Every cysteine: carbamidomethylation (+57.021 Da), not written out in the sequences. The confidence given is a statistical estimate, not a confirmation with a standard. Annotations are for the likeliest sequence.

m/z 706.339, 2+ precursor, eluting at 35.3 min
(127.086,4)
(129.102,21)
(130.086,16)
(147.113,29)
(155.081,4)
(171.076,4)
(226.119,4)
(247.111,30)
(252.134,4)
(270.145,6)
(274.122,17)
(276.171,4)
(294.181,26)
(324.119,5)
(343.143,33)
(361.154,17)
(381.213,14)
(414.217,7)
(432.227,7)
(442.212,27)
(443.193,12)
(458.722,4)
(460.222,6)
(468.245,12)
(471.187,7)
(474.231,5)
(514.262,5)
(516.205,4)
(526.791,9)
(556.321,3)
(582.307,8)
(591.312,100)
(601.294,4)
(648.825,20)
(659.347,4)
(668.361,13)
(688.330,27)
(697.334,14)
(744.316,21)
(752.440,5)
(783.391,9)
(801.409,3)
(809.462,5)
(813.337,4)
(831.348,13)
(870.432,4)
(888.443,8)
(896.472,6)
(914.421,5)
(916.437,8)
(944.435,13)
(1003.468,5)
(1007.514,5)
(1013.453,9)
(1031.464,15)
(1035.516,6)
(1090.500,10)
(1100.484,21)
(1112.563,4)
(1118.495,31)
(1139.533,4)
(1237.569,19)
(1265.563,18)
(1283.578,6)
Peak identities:
mz,ion
147.11,y1
294.18,y2
381.21,y3
468.25,y4
668.36,y6
783.39,y7
896.47,y8
526.79,y9^2
591.31,y10^2
648.83,y11^2
516.21,b4
744.32,b6
831.35,b7
944.44,b8
1031.46,b9
1118.50,b10
1265.56,b11
129.10,y1-H2O
130.09,y1-NH3
276.17,y2-H2O
582.31,y10-H2O^2
813.34,b7-H2O
1013.45,b9-H2O
1100.48,b10-H2O
916.44,a8
1003.47,a9
1090.50,a10
1237.57,a11
697.33,p-H2O^2
514.26,int(DERI)
Likeliest peptide: DDERIDSLSSFK (0.99)
Mods: none
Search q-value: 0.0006
Organism: Homo sapiens
Observed mass: 1410.663 Da
Specificity: one end was not made by the enzyme
Residues the ladder does not order: none

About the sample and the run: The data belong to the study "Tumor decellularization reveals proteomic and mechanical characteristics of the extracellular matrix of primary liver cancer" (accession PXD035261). The sample originates from Homo sapiens. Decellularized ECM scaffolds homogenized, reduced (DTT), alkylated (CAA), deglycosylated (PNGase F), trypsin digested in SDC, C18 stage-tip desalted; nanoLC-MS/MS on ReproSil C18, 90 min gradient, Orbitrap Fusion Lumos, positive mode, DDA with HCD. The proteins were cleaved with trypsin. The mass spectrometer used was Orbitrap Fusion Lumos, with HCD as the fragmentation method.